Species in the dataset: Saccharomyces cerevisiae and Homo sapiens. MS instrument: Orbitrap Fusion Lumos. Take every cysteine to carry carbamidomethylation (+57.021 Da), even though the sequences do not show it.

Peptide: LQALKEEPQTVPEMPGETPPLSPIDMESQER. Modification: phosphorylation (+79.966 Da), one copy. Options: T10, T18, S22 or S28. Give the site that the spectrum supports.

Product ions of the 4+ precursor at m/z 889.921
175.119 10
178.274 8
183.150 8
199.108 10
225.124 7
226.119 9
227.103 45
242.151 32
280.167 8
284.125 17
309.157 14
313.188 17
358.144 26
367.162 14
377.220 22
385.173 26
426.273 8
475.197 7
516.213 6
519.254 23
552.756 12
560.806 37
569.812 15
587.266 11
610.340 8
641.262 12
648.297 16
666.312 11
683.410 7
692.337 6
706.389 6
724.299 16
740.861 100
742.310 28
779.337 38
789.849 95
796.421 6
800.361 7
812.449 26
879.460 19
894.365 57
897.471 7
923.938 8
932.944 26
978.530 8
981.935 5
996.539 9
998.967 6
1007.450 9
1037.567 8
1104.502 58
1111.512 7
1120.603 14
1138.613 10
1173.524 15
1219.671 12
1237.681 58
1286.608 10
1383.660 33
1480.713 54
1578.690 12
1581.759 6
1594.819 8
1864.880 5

It is on S22, making the peptide LQALKEEPQTVPEMPGETPPLS[Phospho]PIDMESQER. Ion(s) y13 2+ at 789.849 and y13 at 1578.690: match for S22, no match for T18. Supporting ion data: y6 at 779.337, y7 at 894.365 and y9 at 1104.502. Fit: S22, not S28. What is seen for b10 2+ at 569.812, y13 2+ at 789.849 and b11 at 1237.681 fits S22 and does not fit T10.

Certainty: 99%
Annotated peaks: 175.119 (y1); 199.108 (internal-TP); 225.124 (b2-NH3); 226.119 (internal-PQ); 227.103 (internal-EP); 242.151 (b2); 284.125 (internal-PGE); 313.188 (b3); 358.144 (internal-PEM); 385.173 (internal-PGET); 426.273 (b4); 475.197 (internal-PPLS[Phospho]); 519.254 (y4); 552.756 (y9 2+); 560.806 (b10-H2O 2+); 569.812 (b10 2+); 587.266 (y10-H3PO4 2+); 610.340 (b11-H2O 2+); 641.262 (internal-PEMPGE); 648.297 (y5); 683.410 (b6); 692.337 (y12-H3PO4 2+); 740.861 (y13-H3PO4 2+); 779.337 (y6); 789.849 (y13 2+); 812.449 (b7); 894.365 (y7); 932.944 (y17-H3PO4 2+); 981.935 (y17 2+); 1007.450 (y8); 1037.567 (b9); 1104.502 (y9); 1111.512 (y20-H3PO4 2+); 1120.603 (b10-H2O); 1138.613 (b10); 1173.524 (y10-H3PO4); 1219.671 (b11-H2O); 1237.681 (b11); 1286.608 (y11-H3PO4); 1383.660 (y12-H3PO4); 1480.713 (y13-H3PO4); 1578.690 (y13); 1581.759 (y14-H3PO4); 1594.819 (b14); 1864.880 (y17-H3PO4)